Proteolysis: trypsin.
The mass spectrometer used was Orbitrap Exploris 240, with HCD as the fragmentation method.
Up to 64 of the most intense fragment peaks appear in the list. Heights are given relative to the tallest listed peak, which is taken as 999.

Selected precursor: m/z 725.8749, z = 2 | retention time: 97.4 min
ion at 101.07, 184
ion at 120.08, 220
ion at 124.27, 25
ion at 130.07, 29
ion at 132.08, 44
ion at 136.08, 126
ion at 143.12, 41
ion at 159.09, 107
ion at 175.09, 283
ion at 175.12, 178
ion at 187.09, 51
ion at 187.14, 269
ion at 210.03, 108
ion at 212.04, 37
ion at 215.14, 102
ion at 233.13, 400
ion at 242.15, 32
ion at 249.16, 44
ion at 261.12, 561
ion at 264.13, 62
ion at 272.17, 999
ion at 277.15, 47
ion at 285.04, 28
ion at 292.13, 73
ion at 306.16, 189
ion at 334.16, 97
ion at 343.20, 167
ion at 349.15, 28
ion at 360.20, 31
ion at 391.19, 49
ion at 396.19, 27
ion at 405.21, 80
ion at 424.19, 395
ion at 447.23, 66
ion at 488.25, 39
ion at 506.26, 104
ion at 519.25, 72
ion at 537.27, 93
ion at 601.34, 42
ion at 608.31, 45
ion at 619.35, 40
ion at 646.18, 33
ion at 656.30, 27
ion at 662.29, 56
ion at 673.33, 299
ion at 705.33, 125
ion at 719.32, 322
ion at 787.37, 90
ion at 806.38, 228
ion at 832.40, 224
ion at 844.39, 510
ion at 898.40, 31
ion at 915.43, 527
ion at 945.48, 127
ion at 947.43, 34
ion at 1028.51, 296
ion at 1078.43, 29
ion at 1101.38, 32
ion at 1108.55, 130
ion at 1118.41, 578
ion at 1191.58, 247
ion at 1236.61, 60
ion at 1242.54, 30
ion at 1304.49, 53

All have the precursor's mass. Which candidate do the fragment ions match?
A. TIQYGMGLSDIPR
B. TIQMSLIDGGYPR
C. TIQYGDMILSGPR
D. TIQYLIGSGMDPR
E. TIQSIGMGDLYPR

Which one? D, TIQYLIGSGMDPR. The matched b and y ions number 8 for A, 6 for B, 8 for C, 12 for D and 6 for E.

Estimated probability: 0.99
Annotation: 272.17 = y2, 719.32 = y7, 187.14 = a2, 832.40 = y8, 101.07 = imm Q, 175.12 = y1, 343.20 = b3, 1108.55 = y10, 945.48 = y9, 136.08 = imm Y, 506.26 = b4, 215.14 = b2, 405.21 = internal-IQY, 1236.61 = y11, 662.29 = y6, 601.34 = b5-H2O, 619.35 = b5, 488.25 = b4-H2O